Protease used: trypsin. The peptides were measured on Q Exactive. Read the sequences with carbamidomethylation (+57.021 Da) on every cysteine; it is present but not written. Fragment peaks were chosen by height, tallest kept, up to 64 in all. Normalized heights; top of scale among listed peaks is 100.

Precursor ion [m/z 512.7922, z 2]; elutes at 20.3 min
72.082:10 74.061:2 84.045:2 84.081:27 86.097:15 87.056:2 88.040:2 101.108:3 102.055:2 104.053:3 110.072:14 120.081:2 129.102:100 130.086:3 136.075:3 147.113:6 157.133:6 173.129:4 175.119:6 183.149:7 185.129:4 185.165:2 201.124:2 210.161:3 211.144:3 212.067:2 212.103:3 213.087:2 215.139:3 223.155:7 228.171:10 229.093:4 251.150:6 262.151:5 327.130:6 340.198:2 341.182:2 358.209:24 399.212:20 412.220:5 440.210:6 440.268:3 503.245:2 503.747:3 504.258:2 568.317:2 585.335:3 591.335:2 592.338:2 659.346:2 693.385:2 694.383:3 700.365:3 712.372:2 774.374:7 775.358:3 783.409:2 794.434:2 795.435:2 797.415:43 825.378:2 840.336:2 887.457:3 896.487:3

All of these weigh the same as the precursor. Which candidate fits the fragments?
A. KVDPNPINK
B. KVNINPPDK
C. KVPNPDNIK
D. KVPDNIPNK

Answer: D
b and y ion matches: 6 for A, 5 for B, 6 for C and 8 for D.

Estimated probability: 0.99
Peak annotations: immonium V = 72.082 | immonium K-17 = 84.081 | immonium L/I = 86.097 | immonium N = 87.056 | immonium D = 88.040 | a1 = 101.108 | y1-18 = 129.102 | y1-17 = 130.086 | y1 = 147.113 | b2-18 = 210.161 | b2-17 = 211.144 | b2 = 228.171 | int. PDN = 327.130 | y3-18 = 340.198 | y3-17 = 341.182 | y3 = 358.209 | y7^2 = 399.212 | y5 = 585.335 | y6 = 700.365 | y7 = 797.415 | y8 = 896.487